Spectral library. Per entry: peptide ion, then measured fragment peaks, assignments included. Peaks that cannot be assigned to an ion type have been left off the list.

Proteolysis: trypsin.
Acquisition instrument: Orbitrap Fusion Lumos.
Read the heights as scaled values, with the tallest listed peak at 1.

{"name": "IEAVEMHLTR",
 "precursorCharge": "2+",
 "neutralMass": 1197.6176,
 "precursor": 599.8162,
 "mz": [102.055, 110.071, 143.118, 158.092, 171.112, 173.092, 175.119, 183.076, 201.087, 215.138, 229.117, 243.133, 276.166, 282.144, 300.154, 314.170, 382.190, 385.245, 389.250, 398.148, 413.241, 429.198, 509.285, 526.308, 640.323, 657.349, 768.379, 769.362, 782.385, 786.391, 810.383, 885.458, 938.487, 939.468, 956.495, 1067.529, 1085.537],
 "abundance": [0.022, 0.020, 0.071, 0.010, 0.036, 0.017, 0.106, 0.012, 0.038, 0.327, 0.029, 0.434, 0.072, 0.017, 0.043, 0.285, 0.011, 0.035, 0.102, 0.018, 0.013, 0.017, 0.018, 0.184, 0.015, 0.355, 0.055, 0.023, 0.016, 0.674, 0.022, 0.419, 0.010, 0.034, 1.000, 0.117, 0.378],
 "annotation": ["immonium E", "immonium H", "int. AV-CO", "y1-NH3", "int. AV", "int. EA-CO", "y1", "int. EA-H2O", "int. EA", "a2", "int. VE", "b2", "y2", "int. EAV-H2O", "int. EAV", "b3", "int. MHL", "a4", "y3", "int. EMH", "b4", "int. EAVE", "y4-NH3", "y4", "y5-NH3", "y5", "y6-H2O", "y6-NH3", "a7", "y6", "b7", "y7", "y8-H2O", "y8-NH3", "y8", "y9-H2O", "y9"]}
How sure: confident, 99%

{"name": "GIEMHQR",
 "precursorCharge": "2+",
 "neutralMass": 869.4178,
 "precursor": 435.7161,
 "mz": [102.055, 104.053, 110.071, 112.087, 143.118, 158.093, 171.113, 175.119, 215.138, 243.132, 266.124, 285.166, 300.155, 303.177, 380.138, 397.165, 398.148, 423.210, 440.236, 526.205, 554.249, 571.276, 682.308, 683.296, 700.318, 813.404],
 "abundance": [0.055, 0.014, 0.103, 0.013, 1.000, 0.014, 0.204, 0.168, 0.013, 0.014, 0.032, 0.011, 0.067, 0.191, 0.058, 0.024, 0.054, 0.070, 0.343, 0.023, 0.038, 0.456, 0.313, 0.100, 0.935, 0.023],
 "annotation": ["immonium E", "immonium M", "immonium H", "immonium R-NH3", "a2", "y1-NH3", "b2", "y1", "int. IE-CO", "int. IE", "int. HQ", "y2-H2O", "b3", "y2", "int. EMH-H2O", "int. MHQ", "int. EMH", "y3-NH3", "y3", "int. EMHQ", "y4-NH3", "y4", "y5-H2O", "y5-NH3", "y5", "y6"]}
How sure: confident, 99%

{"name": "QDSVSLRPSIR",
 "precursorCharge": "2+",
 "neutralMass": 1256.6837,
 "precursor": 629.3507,
 "mz": [101.071, 112.087, 158.092, 159.113, 175.119, 187.107, 216.098, 226.081, 227.065, 244.092, 271.178, 288.202, 313.114, 314.098, 331.123, 412.183, 413.167, 455.257, 472.287, 500.199, 556.806, 611.363, 620.343, 724.446, 769.386, 786.402, 811.476, 828.504, 910.548, 927.572, 970.487, 996.593, 997.580, 1014.603, 1055.578, 1083.572, 1112.609, 1129.630],
 "abundance": [0.022, 0.016, 0.019, 0.026, 0.234, 0.011, 0.014, 0.021, 0.020, 0.050, 0.026, 0.101, 0.022, 0.014, 0.041, 0.015, 0.013, 0.029, 0.157, 0.014, 0.027, 0.065, 0.288, 0.075, 0.022, 0.040, 0.275, 0.035, 0.032, 0.020, 0.011, 0.037, 0.088, 1.000, 0.098, 0.082, 0.030, 0.028],
 "annotation": ["a1", "immonium R-NH3", "y1-NH3", "int. SV-CO", "y1", "int. SV", "a2", "b2-H2O", "b2-NH3", "b2", "y2-NH3", "y2", "b3-H2O", "b3-NH3", "b3", "b4-H2O", "b4-NH3", "y4-NH3", "y4", "b5-NH3", "y10-NH3++", "y5-NH3", "precursor-H2O++", "y6-NH3", "b7-NH3", "b7", "y7-NH3", "y7", "y8-NH3", "y8", "b9", "y9-H2O", "y9-NH3", "y9", "a10", "b10", "y10-NH3", "y10"]}
How sure: confident, 99%

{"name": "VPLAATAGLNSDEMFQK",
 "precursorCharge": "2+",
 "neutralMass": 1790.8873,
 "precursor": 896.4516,
 "mz": [120.080, 129.102, 130.086, 147.112, 169.133, 183.149, 197.128, 211.144, 257.161, 258.144, 275.171, 276.134, 282.180, 292.203, 310.212, 381.250, 422.239, 424.292, 452.289, 454.269, 535.319, 553.274, 606.364, 682.318, 797.350, 884.378, 998.433, 1111.519, 1168.520, 1239.570, 1340.611, 1394.628, 1411.652, 1412.666, 1482.692],
 "abundance": [0.257, 0.161, 0.072, 0.196, 0.309, 0.458, 0.572, 0.504, 0.155, 0.236, 0.128, 0.064, 1.000, 0.097, 0.243, 0.420, 0.318, 0.130, 0.178, 0.067, 0.143, 0.267, 0.061, 0.297, 0.105, 0.144, 0.294, 0.060, 0.584, 0.384, 0.527, 0.059, 0.144, 0.169, 0.233],
 "annotation": ["immonium F", "y1-H2O", "y1-NH3", "y1", "a2", "int. PL-CO", "b2", "int. PL", "y2-H2O", "y2-NH3", "y2", "int. FQ", "int. PLA", "b3-H2O", "b3", "b4", "y3", "a5", "b5", "int. PLAAT", "b6-H2O", "y4", "b7-H2O", "y5", "y6", "y7", "y8", "y9", "y10", "y11", "y12", "y13-NH3", "y13", "y13 13C", "y14"]}
How sure: confident, 99%

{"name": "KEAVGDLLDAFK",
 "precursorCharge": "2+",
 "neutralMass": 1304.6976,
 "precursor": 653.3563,
 "mz": [101.107, 120.081, 129.102, 130.086, 147.113, 201.123, 229.118, 240.133, 241.117, 258.145, 294.180, 312.155, 329.180, 365.219, 400.255, 428.253, 463.220, 480.245, 593.328, 600.298, 644.842, 706.410, 713.381, 821.438, 878.461, 941.496, 977.521, 1012.530, 1048.565, 1159.583, 1177.610, 1305.702],
 "abundance": [0.076, 0.250, 0.894, 0.184, 0.342, 0.082, 0.133, 0.325, 0.075, 0.107, 0.217, 0.093, 0.103, 0.267, 0.104, 0.113, 0.090, 0.239, 0.119, 0.079, 0.078, 0.195, 0.111, 0.077, 0.668, 0.215, 0.226, 0.166, 0.743, 0.129, 0.450, 1.000],
 "annotation": ["a1", "immonium F", "y1-H2O", "y1-NH3", "y1", "int. DL-CO", "int. DL", "b2-H2O", "b2-NH3", "b2", "y2", "b3-NH3", "b3", "y3", "a4", "b4", "y4-NH3", "y4", "y5", "b6", "precursor-NH3++", "y6", "b7", "y7", "y8", "b9", "y9", "b10", "y10", "b11", "y11", "precursor"]}
How sure: confident, 99%

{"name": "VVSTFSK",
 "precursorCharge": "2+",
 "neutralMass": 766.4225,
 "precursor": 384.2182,
 "mz": [120.081, 129.102, 130.086, 147.113, 161.091, 171.077, 171.149, 187.108, 189.086, 199.144, 207.114, 216.134, 234.144, 235.108, 318.143, 336.155, 363.201, 381.212, 482.264, 551.286, 569.292, 668.362],
 "abundance": [0.352, 0.249, 0.078, 0.178, 0.051, 0.056, 1.000, 0.064, 0.094, 0.146, 0.043, 0.136, 0.562, 0.074, 0.175, 0.042, 0.030, 0.358, 0.096, 0.092, 0.654, 0.270],
 "annotation": ["immonium F", "y1-H2O", "y1-NH3", "y1", "int. ST-CO", "int. ST-H2O", "a2", "int. VS", "int. ST", "b2", "int. FS-CO", "y2-H2O", "y2", "int. FS", "int. STF-H2O", "int. STF", "y3-H2O", "y3", "y4", "y5-H2O", "y5", "y6"]}
How sure: confident, 99%